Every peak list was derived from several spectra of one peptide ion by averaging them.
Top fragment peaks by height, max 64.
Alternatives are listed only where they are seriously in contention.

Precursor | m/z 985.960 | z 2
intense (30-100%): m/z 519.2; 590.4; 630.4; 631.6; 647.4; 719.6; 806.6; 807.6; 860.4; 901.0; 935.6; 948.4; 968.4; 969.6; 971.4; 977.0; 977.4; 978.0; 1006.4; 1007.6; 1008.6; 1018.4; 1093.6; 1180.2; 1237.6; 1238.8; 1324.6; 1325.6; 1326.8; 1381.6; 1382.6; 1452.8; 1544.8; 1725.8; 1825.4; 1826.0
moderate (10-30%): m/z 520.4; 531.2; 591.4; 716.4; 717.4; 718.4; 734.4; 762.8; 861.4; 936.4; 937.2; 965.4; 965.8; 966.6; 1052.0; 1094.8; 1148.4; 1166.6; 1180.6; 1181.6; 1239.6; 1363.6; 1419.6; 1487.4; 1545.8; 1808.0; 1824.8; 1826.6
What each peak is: 519.2 = y4, 590.4 = y5, 591.4 = y5 isotope, 630.4 = b7-NH3, 647.4 = b7, 716.4 = b8-H2O, 719.6 = y6, 734.4 = b8, 806.6 = y7, 901.0 = y18^2+, 935.6 = y8, 936.4 = y8 isotope, 965.4 = b11, 977.4 = p-H2O^2+, 1006.4 = y9, 1093.6 = y10, 1180.6 = y11, 1181.6 = y11 isotope, 1237.6 = y12, 1324.6 = y13, 1325.6 = y13 isotope, 1363.6 = b15-H2O, 1381.6 = b15, 1452.8 = b16, 1544.8 = y15, 1545.8 = y15 isotope, 1725.8 = b18, 1808.0 = b19-NH3, 1824.8 = b19
Plausible peptides:
1. AVNAAGYSGSSAESEAC(cam)LVK: very high
PTMs: carbamidomethylation on C17
Share of listed intensity explained: 48%

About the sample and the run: The sample was sourced from Danio rerio. Ions fragmented via CID. Fragments were measured at unit resolution, so match them within 0.5 m/z.